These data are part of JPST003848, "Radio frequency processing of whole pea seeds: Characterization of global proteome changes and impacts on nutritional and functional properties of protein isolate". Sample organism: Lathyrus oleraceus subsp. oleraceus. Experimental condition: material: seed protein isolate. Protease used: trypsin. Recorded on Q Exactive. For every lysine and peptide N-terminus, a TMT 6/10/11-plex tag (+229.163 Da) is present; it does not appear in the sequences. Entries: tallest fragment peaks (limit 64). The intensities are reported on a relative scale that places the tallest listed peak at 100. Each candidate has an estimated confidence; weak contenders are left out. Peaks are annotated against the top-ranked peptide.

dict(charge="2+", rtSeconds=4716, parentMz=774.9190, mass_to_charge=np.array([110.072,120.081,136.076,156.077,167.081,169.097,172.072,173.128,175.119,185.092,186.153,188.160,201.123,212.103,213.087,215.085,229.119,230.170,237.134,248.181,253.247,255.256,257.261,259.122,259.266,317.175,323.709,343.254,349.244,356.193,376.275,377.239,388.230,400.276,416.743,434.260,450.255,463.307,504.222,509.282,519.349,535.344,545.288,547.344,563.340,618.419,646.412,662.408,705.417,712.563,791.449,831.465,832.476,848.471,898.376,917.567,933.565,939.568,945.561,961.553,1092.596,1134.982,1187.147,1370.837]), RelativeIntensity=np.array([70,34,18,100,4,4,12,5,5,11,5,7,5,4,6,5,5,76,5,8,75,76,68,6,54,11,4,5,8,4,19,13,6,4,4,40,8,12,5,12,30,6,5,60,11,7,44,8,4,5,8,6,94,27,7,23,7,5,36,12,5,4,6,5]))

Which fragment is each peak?
156.077: y1 +H
356.193: y3 +TV
377.239: b1 +F
434.260: b2 +G
547.344: b3 +I
646.412: b4 +V
832.476: b6 +EG
945.561: b7 +L
1092.596: b8 +M[Oxidation]
237.134: y2-H2O
349.244: a1
519.349: a3
618.419: a4
917.567: a7
173.128: int. TV-CO
201.123: int. TV
229.119: int. VE
110.072: immonium H
120.081: immonium F
230.170: intact tag

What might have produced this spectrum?
FGIVEGLM[Oxidation]TTVH
Confidence: 0.99

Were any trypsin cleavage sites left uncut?
None were missed.

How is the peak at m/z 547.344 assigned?
The ion b3 accounts for m/z 547.344: the first 3 residues (FGI), charge 1+.

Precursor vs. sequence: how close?
Theory gives m/z 774.9183; the error is then +0.9 ppm.

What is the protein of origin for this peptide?
Glyceraldehyde-3-phosphate dehydrogenase, cytosolic (GAPC1, P34922, Pisum sativum), residues 171 to 182; it is shared, with other genes numbering 6.